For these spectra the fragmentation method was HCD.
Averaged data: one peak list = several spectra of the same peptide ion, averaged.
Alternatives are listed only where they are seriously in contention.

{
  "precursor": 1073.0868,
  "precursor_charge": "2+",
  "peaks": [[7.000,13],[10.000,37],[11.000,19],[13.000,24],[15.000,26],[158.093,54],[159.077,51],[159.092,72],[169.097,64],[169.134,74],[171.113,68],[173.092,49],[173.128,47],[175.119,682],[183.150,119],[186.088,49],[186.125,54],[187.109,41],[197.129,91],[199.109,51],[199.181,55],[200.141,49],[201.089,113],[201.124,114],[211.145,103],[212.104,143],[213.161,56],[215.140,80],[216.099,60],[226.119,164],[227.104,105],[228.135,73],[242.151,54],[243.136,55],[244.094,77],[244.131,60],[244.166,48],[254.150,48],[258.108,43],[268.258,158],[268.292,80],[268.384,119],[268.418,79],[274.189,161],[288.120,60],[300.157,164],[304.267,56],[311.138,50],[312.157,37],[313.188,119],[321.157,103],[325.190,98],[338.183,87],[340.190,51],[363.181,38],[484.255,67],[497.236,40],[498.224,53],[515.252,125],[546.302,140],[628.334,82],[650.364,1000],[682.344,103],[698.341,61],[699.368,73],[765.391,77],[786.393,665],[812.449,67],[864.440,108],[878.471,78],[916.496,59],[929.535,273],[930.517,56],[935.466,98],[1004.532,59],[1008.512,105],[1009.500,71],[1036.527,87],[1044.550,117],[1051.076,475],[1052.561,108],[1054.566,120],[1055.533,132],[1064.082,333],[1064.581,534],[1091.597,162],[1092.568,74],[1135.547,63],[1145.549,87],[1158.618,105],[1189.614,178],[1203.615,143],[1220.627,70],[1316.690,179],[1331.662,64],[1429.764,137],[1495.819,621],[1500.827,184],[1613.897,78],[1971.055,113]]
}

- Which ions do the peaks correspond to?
  650.364: y(5) | 175.119: y(1) | 1495.819: b(14) | 1064.581: parent-NH3++ | 1064.082: parent-H2O++ | 929.535: y(16)++ | 1500.827: y(13)-NH3 | 1316.690: y(11)-NH3 | 300.157: internal LEG | 1091.597: y(9) | 1203.615: y(10)-NH3 | 546.302: y(9)++ | 1429.764: y(12)-NH3 | 515.252: b(5) | 1054.566: b(10) | 313.188: internal NVV | 1971.055: b(18) | 321.157: y(2)-NH3 | 682.344: b(7)-NH3 | 338.183: y(2) | 628.334: b(6) | 215.140: internal LE-CO | 878.471: y(7) | 1613.897: y(14)-NH3 | 244.094: internal EN | 765.391: y(6) | 699.368: b(7) | 228.135: internal NL | 1220.627: y(10) | 812.449: b(8) | 288.120: b(3) | 216.099: internal EN-CO | 243.136: internal LE | 158.093: y(1)-NH3 | 498.224: b(5)-NH3 | 159.077: b(2) | 200.141: internal NL-CO | 497.236: b(5)-H2O

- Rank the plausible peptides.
  TGENLLALLEGRLDNVVYR (very strong)